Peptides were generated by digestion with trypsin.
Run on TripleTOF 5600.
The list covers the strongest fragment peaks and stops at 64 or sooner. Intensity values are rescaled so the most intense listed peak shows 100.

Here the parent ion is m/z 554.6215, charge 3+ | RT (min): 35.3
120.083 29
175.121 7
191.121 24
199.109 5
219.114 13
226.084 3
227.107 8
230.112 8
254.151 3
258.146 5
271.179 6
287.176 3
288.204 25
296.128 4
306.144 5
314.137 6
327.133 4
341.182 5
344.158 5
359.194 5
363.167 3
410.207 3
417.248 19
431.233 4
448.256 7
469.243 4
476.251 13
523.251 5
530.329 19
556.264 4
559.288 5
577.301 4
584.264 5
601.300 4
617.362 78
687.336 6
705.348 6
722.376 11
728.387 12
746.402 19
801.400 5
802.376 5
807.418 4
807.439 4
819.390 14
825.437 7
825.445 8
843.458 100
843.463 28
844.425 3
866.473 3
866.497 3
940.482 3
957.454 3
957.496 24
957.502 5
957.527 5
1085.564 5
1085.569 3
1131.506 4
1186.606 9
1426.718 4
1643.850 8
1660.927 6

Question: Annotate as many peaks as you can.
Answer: 843.458 -> y7 | 617.362 -> y5 | 120.083 -> immonium F | 288.204 -> y2 | 191.121 -> a2 | 530.329 -> y4 | 746.402 -> y6 | 417.248 -> y3 | 819.390 -> b8 | 219.114 -> b2 | 476.251 -> b5 | 728.387 -> y6-H2O | 722.376 -> y13^2 | 1186.606 -> y10 | 825.445 -> y7-H2O | 230.112 -> int. TQ | 175.121 -> y1 | 448.256 -> a5 | 687.336 -> b7-H2O | 705.348 -> b7 | 314.137 -> int. PES | 271.179 -> y2-NH3 | 258.146 -> int. SGL | 344.158 -> int. TQN | 1085.564 -> y9 | 802.376 -> b8-NH3 | 957.502 -> y8 | 359.194 -> int. SGLT | 559.288 -> b6-H2O | 306.144 -> b3 | 801.400 -> b8-H2O | 556.264 -> int. PESIE | 577.301 -> b6 | 1426.718 -> y13-NH3 | 363.167 -> b4 | 940.482 -> y8-NH3

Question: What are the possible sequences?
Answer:
1. AFSGLTQNPESIELR (high)

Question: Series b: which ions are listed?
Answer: b2, b3, b4, b5, b6, b7 and b8.

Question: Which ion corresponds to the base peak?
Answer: m/z: 843.458 | Ion: y7 | Description: the last 7 residues (PESIELR), charge 1+